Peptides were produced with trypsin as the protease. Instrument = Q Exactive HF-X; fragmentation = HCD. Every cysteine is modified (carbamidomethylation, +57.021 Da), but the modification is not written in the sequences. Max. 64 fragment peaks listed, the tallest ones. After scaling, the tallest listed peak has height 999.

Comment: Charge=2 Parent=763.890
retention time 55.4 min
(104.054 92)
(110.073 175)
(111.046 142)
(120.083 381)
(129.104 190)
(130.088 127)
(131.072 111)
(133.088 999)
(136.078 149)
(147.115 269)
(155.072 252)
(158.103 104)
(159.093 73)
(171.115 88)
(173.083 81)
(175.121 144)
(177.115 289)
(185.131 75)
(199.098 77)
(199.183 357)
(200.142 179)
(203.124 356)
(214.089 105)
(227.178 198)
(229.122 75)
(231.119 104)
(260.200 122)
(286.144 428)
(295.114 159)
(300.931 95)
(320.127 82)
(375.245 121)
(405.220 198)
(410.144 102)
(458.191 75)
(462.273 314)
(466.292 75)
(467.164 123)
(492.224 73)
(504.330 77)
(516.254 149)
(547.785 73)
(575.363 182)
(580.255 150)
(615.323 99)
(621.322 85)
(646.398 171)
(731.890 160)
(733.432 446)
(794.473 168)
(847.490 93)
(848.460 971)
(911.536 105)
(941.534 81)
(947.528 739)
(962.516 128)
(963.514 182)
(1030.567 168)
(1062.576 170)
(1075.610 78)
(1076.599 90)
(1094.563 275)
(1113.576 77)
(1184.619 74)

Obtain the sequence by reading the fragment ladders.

Precursor: m/z 763.890; charge: 2+; neutral mass: 1525.765 Da.

y series, read from the C-terminus, starting from water plus a proton (19.018):
y1 175.121: +156.103 = R
y 462.273: +287.152 = possibly M + R
y 575.363: +113.090 = L/I
y 646.398: +71.035 = A
y 733.432: +87.034 = S
y 848.460: +115.028 = D
y 947.528: +99.068 = V
y 1094.563: +147.035 = M(+15.99)
What remains between the final y ion and the whole peptide (MH+)? 432.21 = a gap, left open

Series: b; read from: N-terminus; start: a proton (1.007):
b2 171.115: +170.108 = possibly A + V, or G + L/I
b3 286.144: +115.029 = D
b5 580.255: +294.111 = possibly F + M(+15.99), or M + Y

The complement of y 1094.563 lies 147.07 from b 286.144: F

So far the sequence reads [170.108 Da]DFM[Oxidation]VDSAL[287.152 Da]R, with masses in place of the unread parts. L = Leu or Ile.

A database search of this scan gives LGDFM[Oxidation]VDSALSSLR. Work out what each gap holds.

170.108 = LG (calculated 170.106)
287.152 = SSL (calculated 287.148)
Peptide mass: 1525.745 Da (calculated).

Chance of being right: 99%
Peak annotations: 104.054 immonium M, 120.083 immonium F, 171.115 b2, 175.121 y1, 286.144 b3, 320.127 int. GDF, 410.144 int. DFM[Oxidation], 462.273 y4, 467.164 int. GDFM[Oxidation], 516.254 b5-CH4SO, 547.785 y10^2+, 575.363 y5, 580.255 b5, 615.323 b6-CH4SO, 621.322 y11^2+, 646.398 y6, 731.890 prec-CH4SO^2+, 733.432 y7, 848.460 y8, 947.528 y9, 1030.567 y10-CH4SO, 1094.563 y10